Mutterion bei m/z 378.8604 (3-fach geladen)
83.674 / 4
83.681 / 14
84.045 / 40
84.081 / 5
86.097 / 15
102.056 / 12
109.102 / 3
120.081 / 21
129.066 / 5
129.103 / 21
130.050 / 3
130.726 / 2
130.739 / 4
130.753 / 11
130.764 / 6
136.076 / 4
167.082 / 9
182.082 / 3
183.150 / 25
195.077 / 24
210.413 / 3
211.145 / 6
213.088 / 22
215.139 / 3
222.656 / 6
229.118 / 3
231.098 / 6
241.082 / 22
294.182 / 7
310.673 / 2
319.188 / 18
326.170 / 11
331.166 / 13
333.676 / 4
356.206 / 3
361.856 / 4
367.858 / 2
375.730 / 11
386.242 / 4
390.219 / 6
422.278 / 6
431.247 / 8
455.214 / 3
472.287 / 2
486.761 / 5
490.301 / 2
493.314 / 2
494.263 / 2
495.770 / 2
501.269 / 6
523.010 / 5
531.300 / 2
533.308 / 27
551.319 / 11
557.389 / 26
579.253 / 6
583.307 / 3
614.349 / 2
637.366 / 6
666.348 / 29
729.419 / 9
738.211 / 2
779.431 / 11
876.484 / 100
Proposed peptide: EEPIDEKKF (prob. 0.99)
Modifications: none
Chemical formula: C51H79N11O18
Calculated monoisotopic mass: 1133.5605 Da
Precursor error: -1.0 ppm
Share of listed intensity explained: 58%
Bond coverage: 6 of 8
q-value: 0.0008
Protein match: 17S U2 SnRNP complex component HTATSF1 (HTATSF1, O43719)
Protein positions: 423-431
Taxon: Homo sapiens
Measured neutral mass: 1133.559 Da
Order taken from the database: K8-F9
Ions assigned: E-H2O immonium 84.045 | K-NH3 immonium 84.081 | L/I immonium 86.097 | a1 102.056 | F immonium 120.081 | PI-CO internal 183.150 | PI internal 211.145 | ID internal 229.118 | a2 231.098 | b2-H2O 241.082 | y2 294.182 | PID internal 326.170 | y5++ 333.676 | EKK internal 386.242 | y6++ 390.219 | y3 422.278 | EPID internal 455.214 | y8-H2O++ 494.263 | DEKK internal 501.269 | y4-H2O 533.308 | y4 551.319 | PIDEK internal 583.307 | y5 666.348 | y6 779.431 | y7 876.484

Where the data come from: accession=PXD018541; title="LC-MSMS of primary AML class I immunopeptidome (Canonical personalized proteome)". The biological source of the sample is Homo sapiens. The sample: material: xenograft tumor from NSG mouse; clinical group: acute myeloid leukemia; extract: MHC class I peptides. The peptides were not produced by a protease digestion step. MS used: Q Exactive HF.